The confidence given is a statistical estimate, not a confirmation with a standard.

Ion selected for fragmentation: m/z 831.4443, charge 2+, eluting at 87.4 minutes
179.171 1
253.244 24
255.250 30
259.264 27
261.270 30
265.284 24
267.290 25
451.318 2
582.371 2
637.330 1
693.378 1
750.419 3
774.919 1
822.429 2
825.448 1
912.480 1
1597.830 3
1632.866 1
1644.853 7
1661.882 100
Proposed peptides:
* (tmtpro)-SNMLSNEMK(tmtpro): fairly confident
PTMs: a TMTpro tag on the N-terminus and a TMTpro tag on K9; Formula: C57[13C]14H122N14[15N]4O22S2; Calculated monoisotopic mass: 1660.8774 Da; Mass error: -2.0 ppm; Bonds covered: 5 of 8
Assignments:
451.318 y1
582.371 y2
637.330 b3
750.419 b4
822.429 prec-H2O++
825.448 y4
912.480 y5
1661.882 prec

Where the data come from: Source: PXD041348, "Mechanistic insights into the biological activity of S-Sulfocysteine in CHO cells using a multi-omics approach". Organism: Cricetulus griseus. Sample details: run type: fraction series; strain: CHO-K1 GS; material: cells; extract: tryptic peptides, high pH reversed-phase fraction; fraction: fraction 3. Enzyme: trypsin. What were the spectra measured on? timsTOF Pro.